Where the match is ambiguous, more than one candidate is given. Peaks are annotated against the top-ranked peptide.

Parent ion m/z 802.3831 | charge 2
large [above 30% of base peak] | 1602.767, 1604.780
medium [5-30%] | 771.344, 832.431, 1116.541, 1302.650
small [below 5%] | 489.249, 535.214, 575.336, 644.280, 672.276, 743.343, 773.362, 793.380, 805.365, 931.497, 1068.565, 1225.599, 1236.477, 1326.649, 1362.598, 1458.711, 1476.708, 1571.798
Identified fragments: 1602.767 prec | 832.431 y8 | 771.344 b6 | 672.276 b5 | 931.497 y9 | 1068.565 y10 | 793.380 prec-NH3^2 | 743.343 a6 | 644.280 a5 | 535.214 b4
Proposed peptide: YNEQHVPGSPFTAR picked at isotope +1 (low, 60%)

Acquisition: Species of origin: Homo sapiens. Peptides were generated by digestion with trypsin. MS used: maXis.